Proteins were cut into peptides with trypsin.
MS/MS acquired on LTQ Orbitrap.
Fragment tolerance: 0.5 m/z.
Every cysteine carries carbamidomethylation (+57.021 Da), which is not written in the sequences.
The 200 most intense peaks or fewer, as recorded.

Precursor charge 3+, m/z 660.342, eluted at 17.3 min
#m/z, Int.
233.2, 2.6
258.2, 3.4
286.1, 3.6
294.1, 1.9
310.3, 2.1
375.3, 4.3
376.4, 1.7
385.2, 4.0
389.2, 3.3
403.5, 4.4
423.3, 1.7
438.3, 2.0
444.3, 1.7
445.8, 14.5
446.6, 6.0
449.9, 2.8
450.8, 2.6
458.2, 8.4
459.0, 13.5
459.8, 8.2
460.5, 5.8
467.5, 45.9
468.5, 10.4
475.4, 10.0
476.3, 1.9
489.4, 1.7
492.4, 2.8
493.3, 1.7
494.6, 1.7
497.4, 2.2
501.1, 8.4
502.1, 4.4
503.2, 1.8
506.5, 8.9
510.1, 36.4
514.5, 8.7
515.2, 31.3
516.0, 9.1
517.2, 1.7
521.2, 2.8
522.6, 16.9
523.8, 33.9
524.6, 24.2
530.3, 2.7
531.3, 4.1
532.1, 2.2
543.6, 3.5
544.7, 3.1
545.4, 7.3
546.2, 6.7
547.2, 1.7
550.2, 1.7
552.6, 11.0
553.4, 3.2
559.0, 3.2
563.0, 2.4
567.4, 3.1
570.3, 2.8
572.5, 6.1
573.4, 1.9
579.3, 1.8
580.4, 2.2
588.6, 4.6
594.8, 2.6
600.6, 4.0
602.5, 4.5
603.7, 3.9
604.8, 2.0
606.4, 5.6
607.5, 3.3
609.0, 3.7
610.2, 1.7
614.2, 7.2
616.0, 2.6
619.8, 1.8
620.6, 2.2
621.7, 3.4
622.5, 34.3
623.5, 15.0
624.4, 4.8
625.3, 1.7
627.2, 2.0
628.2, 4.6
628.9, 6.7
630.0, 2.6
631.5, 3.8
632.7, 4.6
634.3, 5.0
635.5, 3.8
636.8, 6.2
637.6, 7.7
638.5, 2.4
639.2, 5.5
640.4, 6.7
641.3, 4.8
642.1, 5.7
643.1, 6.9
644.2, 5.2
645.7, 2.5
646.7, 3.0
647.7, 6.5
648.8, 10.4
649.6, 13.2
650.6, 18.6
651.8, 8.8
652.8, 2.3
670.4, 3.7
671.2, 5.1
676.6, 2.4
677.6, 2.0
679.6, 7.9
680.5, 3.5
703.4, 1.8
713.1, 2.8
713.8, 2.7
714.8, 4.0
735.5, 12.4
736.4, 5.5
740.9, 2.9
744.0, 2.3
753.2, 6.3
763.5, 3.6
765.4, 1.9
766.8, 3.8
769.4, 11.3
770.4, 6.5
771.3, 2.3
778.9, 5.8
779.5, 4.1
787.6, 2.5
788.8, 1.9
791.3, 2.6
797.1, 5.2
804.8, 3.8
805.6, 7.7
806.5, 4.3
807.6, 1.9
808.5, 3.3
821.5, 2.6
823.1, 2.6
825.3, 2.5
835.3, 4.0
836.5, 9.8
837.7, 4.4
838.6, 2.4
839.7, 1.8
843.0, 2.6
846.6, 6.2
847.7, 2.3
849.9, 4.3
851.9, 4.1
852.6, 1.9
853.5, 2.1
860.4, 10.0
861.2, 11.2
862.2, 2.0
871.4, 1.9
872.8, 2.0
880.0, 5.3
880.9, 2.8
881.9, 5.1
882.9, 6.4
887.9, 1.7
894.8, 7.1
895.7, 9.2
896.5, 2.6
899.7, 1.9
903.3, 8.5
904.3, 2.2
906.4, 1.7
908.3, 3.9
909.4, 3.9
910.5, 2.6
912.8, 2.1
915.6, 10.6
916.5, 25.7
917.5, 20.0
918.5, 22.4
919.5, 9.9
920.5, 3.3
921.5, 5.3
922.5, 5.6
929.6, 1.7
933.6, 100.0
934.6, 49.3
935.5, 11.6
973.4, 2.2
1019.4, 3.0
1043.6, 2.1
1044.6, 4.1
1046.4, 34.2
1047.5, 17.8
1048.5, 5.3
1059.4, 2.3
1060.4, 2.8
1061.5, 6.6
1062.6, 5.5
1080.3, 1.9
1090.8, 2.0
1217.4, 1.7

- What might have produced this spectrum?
  HGDKGYFIQPTIFSNVR [very high]

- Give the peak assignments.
    933.6 y(8)
  934.6 y(8) 13C
  467.5 y(8)^2
  622.5 y(5)
  1046.4 b(9)
  523.8 b(9)^2
  918.5 b(8)
  1047.5 b(9) 13C
  522.6 y(9)-H2O^2
  623.5 y(5) 13C
  735.5 y(6)
  915.6 y(8)-H2O
  475.4 y(4)
  919.5 b(8) 13C
  836.5 y(7)
  903.3 b(16)^2
  458.2 y(4)-NH3 or y(8)-H2O^2
  736.4 y(6) 13C
  837.7 y(7) 13C
  438.3 b(4)
  476.3 y(4) 13C

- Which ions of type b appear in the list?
  b4, b8, b9 and b16.

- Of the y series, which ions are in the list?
  y4, y5, y6, y7 and y8.

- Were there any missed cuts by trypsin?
  Missed cleavages: 1; C-terminal to K4.